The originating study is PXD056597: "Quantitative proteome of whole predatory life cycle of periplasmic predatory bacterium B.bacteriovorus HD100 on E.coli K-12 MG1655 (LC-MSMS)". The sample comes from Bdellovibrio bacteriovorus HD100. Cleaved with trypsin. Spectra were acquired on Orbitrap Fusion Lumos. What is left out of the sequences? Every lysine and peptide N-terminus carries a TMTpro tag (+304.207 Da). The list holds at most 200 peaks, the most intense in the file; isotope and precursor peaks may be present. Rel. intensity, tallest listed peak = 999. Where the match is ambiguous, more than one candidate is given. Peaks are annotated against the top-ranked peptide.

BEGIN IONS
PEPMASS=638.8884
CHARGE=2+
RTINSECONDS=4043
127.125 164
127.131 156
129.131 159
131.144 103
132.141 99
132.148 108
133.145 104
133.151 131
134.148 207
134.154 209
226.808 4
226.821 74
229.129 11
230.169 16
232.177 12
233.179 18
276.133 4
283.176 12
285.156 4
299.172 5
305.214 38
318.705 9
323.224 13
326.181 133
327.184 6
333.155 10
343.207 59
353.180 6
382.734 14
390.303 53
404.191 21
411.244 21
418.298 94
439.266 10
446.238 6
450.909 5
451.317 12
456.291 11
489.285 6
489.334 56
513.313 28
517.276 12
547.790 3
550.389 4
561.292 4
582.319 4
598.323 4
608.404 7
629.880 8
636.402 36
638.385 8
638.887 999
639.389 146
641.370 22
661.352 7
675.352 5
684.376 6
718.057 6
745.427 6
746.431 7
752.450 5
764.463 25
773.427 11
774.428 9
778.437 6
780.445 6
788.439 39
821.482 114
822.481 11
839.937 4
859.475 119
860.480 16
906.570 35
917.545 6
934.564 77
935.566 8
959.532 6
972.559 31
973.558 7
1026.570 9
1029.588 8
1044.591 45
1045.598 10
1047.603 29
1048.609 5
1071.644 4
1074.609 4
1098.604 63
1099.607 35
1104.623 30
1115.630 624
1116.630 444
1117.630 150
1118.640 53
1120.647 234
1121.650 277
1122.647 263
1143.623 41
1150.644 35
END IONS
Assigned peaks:
127.125 → reporter
127.131 → reporter
129.131 → reporter
131.144 → reporter
132.141 → reporter
132.148 → reporter
133.145 → reporter
133.151 → reporter
134.148 → reporter
134.154 → reporter
229.129 → y2-NH3+
299.172 → int. QGL
305.214 → whole tag
326.181 → y3-NH3+
327.184 → y3-NH3+ isotope
333.155 → int. FQG
343.207 → y3+
390.303 → a1+
404.191 → int. AFQG
418.298 → b1+
439.266 → y4-NH3+
446.238 → int. FQGL
456.291 → y4+
489.334 → b2+
513.313 → y5+
608.404 → a3+
629.880 → parent-H2O++
636.402 → b3+
638.887 → parent++
639.389 → parent++ isotope
641.370 → y6+
764.463 → b4+
788.439 → y7+
821.482 → b5+
822.481 → b5+ isotope
859.475 → y8+
860.480 → y8+ isotope
906.570 → a6+
917.545 → b6-NH3+
934.564 → b6+
935.566 → b6+ isotope
Match: IAFQGLPAR
Estimated confidence: confident, 99%
Molecular formula: C53[13C]7H98N14[15N]2O14
Theoretical neutral mass: 1275.7624 Da
Mass error: -0.1 ppm
Backbone bonds with an ion: 6 of 8
Observed mass: 1275.762 Da
Order not shown by the fragments: P7-R9